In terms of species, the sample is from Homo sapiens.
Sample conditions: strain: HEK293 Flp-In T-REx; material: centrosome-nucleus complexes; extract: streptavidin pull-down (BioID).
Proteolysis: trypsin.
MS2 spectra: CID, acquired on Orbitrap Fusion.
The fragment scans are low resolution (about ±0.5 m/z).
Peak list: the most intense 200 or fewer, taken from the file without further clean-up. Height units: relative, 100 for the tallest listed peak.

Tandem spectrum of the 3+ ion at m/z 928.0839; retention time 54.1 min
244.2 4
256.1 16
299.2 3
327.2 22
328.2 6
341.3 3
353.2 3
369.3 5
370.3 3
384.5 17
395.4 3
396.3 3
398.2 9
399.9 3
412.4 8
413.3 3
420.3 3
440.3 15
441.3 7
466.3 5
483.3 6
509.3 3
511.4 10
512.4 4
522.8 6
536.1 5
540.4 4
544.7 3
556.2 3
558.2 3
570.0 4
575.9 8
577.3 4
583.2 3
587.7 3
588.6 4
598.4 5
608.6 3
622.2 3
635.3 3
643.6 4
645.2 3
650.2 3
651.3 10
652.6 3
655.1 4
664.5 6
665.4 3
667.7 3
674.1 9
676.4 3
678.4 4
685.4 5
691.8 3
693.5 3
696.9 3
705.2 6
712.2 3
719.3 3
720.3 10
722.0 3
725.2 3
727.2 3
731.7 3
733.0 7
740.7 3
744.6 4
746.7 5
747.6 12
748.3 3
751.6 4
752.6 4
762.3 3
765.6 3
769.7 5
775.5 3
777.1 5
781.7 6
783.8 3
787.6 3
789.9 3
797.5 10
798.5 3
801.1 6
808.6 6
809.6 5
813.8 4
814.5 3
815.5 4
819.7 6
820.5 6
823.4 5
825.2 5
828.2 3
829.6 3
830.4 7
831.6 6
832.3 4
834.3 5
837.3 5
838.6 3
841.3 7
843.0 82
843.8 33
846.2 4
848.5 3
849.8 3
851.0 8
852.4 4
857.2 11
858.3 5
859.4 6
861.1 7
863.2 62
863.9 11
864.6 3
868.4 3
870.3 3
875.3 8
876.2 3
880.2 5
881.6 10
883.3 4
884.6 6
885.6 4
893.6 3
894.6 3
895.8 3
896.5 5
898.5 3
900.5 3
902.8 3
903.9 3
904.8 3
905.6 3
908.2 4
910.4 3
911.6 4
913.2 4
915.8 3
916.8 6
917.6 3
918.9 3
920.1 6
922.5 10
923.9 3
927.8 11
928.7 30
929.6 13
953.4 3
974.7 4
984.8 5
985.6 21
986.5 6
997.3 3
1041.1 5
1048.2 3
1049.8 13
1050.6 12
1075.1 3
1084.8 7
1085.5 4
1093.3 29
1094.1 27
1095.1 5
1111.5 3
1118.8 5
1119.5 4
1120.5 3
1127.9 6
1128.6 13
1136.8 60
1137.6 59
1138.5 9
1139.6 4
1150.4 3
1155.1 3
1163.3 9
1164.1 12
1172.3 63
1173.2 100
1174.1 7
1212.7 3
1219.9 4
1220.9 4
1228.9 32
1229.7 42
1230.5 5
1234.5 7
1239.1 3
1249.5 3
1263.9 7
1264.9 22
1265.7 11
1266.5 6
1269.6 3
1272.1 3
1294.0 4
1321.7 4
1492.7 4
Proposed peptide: AALALASSENSSSTPEEC[Carbamidomethyl]EEMSEKPK
Certainty: 99%
Modified residues: carbamidomethylation on C18 | Intensity explained: 24% | Backbone bonds with an ion: 11 of 25 | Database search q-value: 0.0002 | Protein's organism: Homo sapiens | Residues whose order the peaks leave open: A1-L3, E9-S13, P15-E19, M21-K24, P25-K26
Peak identities: 244.2 -> y2 +PK; 719.3 -> y6; 848.5 -> y7 +E; 1492.7 -> y12; 797.5 -> y13^2 +T; 1049.8 -> y18^2; 1093.3 -> y19^2 +S; 1136.8 -> y20^2 +S; 1172.3 -> y21^2 +A; 1228.9 -> y22^2 +L; 843.0 -> y23^3 +A; 256.1 -> b3 +AAL; 327.2 -> b4 +A; 440.3 -> b5 +L; 511.4 -> b6 +A; 598.4 -> b7 +S; 412.4 -> a5; 922.5 -> p-H2O^3; 512.4 -> b6 isotope